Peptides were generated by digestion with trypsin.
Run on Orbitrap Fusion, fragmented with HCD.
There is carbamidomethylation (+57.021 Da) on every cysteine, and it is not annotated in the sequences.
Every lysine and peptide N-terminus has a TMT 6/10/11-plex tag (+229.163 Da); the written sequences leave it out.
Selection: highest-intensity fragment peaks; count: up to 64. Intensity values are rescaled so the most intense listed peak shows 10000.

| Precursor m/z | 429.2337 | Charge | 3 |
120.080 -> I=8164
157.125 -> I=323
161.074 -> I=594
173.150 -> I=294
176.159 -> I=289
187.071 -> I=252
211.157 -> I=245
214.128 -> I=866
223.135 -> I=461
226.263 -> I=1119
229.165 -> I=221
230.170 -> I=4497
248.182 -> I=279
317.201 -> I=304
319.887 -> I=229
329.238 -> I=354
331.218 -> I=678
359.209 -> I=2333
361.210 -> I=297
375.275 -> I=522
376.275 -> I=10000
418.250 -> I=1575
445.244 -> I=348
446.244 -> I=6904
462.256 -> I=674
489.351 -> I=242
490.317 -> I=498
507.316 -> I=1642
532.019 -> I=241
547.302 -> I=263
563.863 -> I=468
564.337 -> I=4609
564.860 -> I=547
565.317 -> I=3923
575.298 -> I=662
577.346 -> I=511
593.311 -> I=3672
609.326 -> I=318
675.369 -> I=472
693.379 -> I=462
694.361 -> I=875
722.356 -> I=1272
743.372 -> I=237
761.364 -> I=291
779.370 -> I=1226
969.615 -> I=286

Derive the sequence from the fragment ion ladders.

The neutral mass calculated from the precursor m/z 429.2337 and charge 3+ is 1284.679 Da.

y ions, from the C-terminus, starting at water plus a proton (19.018):
y1 376.275: +357.257 = K(+229.16)
y2 507.316: +131.041 = M
y3 564.337: +57.021 = G
y4 693.379: +129.042 = E
From the last y ion to the intact peptide (MH+): 592.31 = an unresolved gap

b series | from N-terminus | start H+ (1.007):
b1 359.209: +358.202 = E with the terminal +229.16
b2 446.244: +87.035 = S
b3 593.311: +147.067 = F
b4 722.356: +129.045 = E
b5 779.370: +57.014 = G
Gap between the last b ion and the whole peptide (MH+, less water): 488.31 = a gap consistent with K(+229.16) + M

The matching peptide is ESFEGMK; 1284.679 Da is its calculated mass.

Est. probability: 99%
Labelled peaks:
- y1, 376.275
- y2, 507.316
- y3, 564.337
- y4, 693.379
- b1, 359.209
- b2, 446.244
- b3, 593.311
- b4, 722.356
- b5, 779.370
- y4-18, 675.369
- b3-18, 575.298
- b5-18, 761.364
- a1, 331.218
- a2, 418.250
- a3, 565.317
- a4, 694.361
- internal EG, 187.071
- immonium F, 120.080
- intact tag, 230.170